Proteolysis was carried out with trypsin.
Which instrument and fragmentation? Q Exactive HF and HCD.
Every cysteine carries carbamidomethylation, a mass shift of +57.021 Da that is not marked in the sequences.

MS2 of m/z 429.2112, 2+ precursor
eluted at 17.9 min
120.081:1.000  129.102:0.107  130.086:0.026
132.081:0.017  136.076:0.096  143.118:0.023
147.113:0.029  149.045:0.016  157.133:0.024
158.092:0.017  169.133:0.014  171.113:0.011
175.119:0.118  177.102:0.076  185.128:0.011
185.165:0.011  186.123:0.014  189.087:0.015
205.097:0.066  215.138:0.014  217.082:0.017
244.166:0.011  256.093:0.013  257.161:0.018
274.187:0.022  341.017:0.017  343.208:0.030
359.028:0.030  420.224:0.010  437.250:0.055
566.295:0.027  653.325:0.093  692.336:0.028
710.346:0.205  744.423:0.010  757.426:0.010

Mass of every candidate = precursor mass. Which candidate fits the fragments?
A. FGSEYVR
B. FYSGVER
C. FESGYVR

A

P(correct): 99%
Assigned peaks: y_1 (175.119); y_2 (274.187); y_3 (437.250); y_4 (566.295); y_5 (653.325); y_6 (710.346); b_2 (205.097); y_1-NH3 (158.092); y_2-NH3 (257.161); y_3-NH3 (420.224); y_6-H2O (692.336); a_2 (177.102); int(SE-CO) (189.087); int(SE) (217.082); imm F (120.081); imm Y (136.076)